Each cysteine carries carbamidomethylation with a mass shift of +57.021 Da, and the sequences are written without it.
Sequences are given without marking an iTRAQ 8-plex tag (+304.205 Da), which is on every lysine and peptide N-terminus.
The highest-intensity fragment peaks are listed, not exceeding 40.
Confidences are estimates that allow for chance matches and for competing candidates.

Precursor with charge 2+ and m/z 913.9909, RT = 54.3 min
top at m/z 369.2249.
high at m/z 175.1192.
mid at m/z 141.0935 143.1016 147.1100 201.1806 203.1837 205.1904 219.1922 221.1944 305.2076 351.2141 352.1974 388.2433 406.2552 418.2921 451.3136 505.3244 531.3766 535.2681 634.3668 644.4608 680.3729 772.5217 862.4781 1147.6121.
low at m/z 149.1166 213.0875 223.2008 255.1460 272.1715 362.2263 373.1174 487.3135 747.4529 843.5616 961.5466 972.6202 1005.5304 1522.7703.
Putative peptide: TVELDVADVPDPPR (prob. 0.99)
Chemical formula: C73[13C]7H131N20[15N]O27
Precursor mass error: -3.1 ppm
Explained intensity: 63%
Backbone bonds with an ion: 10 of 13
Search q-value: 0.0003
Neutral mass: 1825.967 Da
Order not shown by the fragments: A7-D8, V9-D11
Labelled peaks: {"175.1192": "y1", "213.0875": "int PD", "255.1460": "y2-NH3", "272.1715": "y2", "351.2141": "y3-H2O", "352.1974": "y3-NH3", "369.2249": "y3", "406.2552": "b1", "487.3135": "b2-H2O", "505.3244": "b2", "634.3668": "b3", "680.3729": "y6", "747.4529": "b4", "862.4781": "b5", "961.5466": "b6", "1147.6121": "b8"}

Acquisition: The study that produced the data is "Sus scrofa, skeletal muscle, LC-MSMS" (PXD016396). The material is from Sus scrofa domesticus. Recorded for this sample: run type: fraction series; strain: Duroc x Landrace x Large White crossbred; material: longissimus dorsi skeletal muscle; multiplexed diets: control (1.31% lysine), lysine deficiency (0.83% lysine), lysine rescue, pooled reference; fraction: 8. The proteins were cleaved with trypsin. Data were collected with HCD fragmentation on Orbitrap Fusion.